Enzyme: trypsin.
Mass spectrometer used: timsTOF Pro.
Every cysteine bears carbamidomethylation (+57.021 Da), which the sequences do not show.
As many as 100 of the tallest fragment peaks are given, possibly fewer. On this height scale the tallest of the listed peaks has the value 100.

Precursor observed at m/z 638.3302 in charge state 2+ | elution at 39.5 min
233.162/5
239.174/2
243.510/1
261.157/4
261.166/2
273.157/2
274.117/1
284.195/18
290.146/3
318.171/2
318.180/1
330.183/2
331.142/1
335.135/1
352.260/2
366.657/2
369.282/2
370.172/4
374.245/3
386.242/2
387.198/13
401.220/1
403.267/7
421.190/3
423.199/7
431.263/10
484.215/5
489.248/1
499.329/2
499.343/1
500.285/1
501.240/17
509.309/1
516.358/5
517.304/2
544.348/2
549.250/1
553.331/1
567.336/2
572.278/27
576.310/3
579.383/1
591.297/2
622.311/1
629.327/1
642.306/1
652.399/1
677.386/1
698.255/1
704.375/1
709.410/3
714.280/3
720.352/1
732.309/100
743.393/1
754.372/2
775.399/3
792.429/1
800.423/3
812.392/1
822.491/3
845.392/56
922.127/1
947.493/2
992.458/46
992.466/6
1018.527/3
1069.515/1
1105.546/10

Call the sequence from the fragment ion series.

The precursor appears at m/z 638.3302 with charge 2+; its neutral mass is 1274.646 Da.

y series from the C-terminal end, starting value H2O + H+ (19.018):
y2 290.146: +271.128 = a gap, perhaps D + R
y3 387.198: +97.052 = P
y4 501.240: +114.042 = N
y5 572.278: +71.038 = A
y6 732.309: +160.031 = C(+57.02)
y7 845.392: +113.083 = L/I
y8 992.458: +147.066 = F
y9 1105.546: +113.088 = L/I
From the last y ion to the intact peptide (MH+): 170.11 = a gap, perhaps A + V, or G + L/I

b ladder from the N-terminus, baseline proton = 1.007:
b(n) 284.195: +283.188 = an open gap
b(n) 431.263: +147.068 = F
b(n) 544.348: +113.085 = L/I
b(n) 704.375: +160.027 = C(+57.02)

Together the steps give [170.11]LFLCANP[271.128], with each open stretch written as its mass. Leu and Ile weigh the same, so both are written L.

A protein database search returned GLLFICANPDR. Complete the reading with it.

GL accounts for the 170.11 gap (calc. 170.106).
DR accounts for the 271.128 gap (calc. 271.128).
The whole peptide comes to 1274.644 Da, against 1274.646 measured.

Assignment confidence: very high
Annotation: internal-LF-CO at 233.162, internal-LF at 261.157, b3 at 284.195, y2 at 290.146, y6++ at 366.657, y3-NH3 at 370.172, internal-LLF at 374.245, y3 at 387.198, a4 at 403.267, internal-FIC at 421.190, y7++ at 423.199, b4 at 431.263, y4-NH3 at 484.215, y4 at 501.240, b5 at 544.348, y5 at 572.278, p-H2O++ at 629.327, b6 at 704.375, y6 at 732.309, y7 at 845.392, y8 at 992.458, y9 at 1105.546